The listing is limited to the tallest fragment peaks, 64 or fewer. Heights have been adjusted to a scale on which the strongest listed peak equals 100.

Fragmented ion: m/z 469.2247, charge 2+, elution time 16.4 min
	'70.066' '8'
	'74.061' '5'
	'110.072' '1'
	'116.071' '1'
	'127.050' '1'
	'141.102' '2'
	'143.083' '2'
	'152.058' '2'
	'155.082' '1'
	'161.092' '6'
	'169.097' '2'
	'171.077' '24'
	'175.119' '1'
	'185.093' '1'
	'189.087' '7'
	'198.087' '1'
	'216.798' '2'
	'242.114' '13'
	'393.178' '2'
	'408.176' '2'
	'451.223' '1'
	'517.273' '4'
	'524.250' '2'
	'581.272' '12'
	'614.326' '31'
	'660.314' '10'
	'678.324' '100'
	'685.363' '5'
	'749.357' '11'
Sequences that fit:
  TSAPGTM[+15.9949]TR - 99%
Modifications: oxidation on M7
Calculated mass: 936.4335 Da
Share of listed intensity explained: 94%
Source protein: UPF0606 protein KIAA1549L (KIAA1549L, Q6ZVL6)
Position in protein: 1592-1600
Species: Homo sapiens
Residues the ladder does not order: T1-S2, T6-T8
Peak labels: 70.066 [imm(P)], 74.061 [a1], 141.102 [int AP-CO], 155.082 [int PG], 161.092 [a2], 169.097 [int AP], 171.077 [b2-H2O], 175.119 [y1], 189.087 [b2], 242.114 [b3-H2O], 517.273 [y5-CH4SO], 524.250 [y4], 581.272 [y5], 614.326 [y6-CH4SO], 660.314 [y6-H2O], 678.324 [y6], 685.363 [y7-CH4SO], 749.357 [y7]

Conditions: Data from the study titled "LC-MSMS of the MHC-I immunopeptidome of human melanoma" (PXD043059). The sample analysed here came from Homo sapiens. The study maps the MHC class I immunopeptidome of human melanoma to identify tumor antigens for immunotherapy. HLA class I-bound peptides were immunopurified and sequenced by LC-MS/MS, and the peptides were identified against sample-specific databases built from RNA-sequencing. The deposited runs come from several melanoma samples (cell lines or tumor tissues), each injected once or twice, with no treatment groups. Undigested sample; no protease applied. The measurements were made on orbitrap.